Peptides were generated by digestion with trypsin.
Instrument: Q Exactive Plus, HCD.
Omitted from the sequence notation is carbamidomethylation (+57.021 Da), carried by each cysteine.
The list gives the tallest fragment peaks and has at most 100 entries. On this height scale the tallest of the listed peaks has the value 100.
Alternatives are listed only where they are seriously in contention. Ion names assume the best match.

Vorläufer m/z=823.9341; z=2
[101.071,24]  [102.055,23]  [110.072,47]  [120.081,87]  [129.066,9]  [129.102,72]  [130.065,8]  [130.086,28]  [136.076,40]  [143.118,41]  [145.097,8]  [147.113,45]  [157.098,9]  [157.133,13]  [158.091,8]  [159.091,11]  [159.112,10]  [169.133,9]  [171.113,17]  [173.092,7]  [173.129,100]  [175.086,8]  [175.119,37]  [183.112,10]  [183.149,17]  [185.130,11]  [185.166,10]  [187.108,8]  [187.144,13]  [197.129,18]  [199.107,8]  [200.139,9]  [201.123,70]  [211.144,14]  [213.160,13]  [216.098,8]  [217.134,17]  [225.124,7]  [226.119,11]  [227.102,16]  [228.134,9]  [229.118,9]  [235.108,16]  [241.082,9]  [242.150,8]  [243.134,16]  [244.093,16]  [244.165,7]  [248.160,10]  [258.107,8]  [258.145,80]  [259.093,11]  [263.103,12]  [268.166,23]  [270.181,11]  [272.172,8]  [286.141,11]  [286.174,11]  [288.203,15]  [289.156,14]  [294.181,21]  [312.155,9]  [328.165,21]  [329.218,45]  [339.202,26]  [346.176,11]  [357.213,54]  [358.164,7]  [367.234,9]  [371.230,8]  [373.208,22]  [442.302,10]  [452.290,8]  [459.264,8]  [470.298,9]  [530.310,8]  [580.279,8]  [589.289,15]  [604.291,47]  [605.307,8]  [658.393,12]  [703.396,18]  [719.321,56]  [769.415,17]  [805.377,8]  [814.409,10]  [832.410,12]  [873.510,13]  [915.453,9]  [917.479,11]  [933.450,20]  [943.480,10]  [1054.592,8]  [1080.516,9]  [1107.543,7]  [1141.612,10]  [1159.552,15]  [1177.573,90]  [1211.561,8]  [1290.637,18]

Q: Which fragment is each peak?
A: 147.113 y1 +K, 373.208 y3 +PE, 604.291 y6 +SGS, 719.321 y7 +N(deam), 832.410 y8 +L, 933.450 y9 +T, 1080.516 y10 +F, 1177.573 y11 +P, 589.289 y11++, 201.123 b2 +SL, 258.145 b3 +G, 357.213 b4 +V, 470.298 b5 +L, 129.102 y1-H2O, 130.086 y1-NH3, 1159.552 y11-H2O, 580.279 y11-H2O++, 183.112 b2-H2O, 339.202 b4-H2O, 452.290 b5-H2O, 173.129 a2, 329.218 a4, 442.302 a5, 143.118 int. LG-CO, 157.098 int. GV, 171.113 int. LG, 183.149 int. LP-CO, 185.166 int. VL-CO, 199.107 int. PE-CO, 211.144 int. LP, 213.160 int. VL, 227.102 int. PE, 229.118 int. LN(deam), 270.181 int. LGV, 328.165 int. PFT-H2O, 346.176 int. PFT, 367.234 int. GVLP, 459.264 int. LPFT, 102.055 imm. E, 120.081 imm. F

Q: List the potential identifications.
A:
1) SLGVLPFTLN(deam)SGSPEK: very high

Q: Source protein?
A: Condensin-2 complex subunit D3 (NCAPD3, P42695), residues 1372 to 1387.

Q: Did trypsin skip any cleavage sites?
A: No site was missed.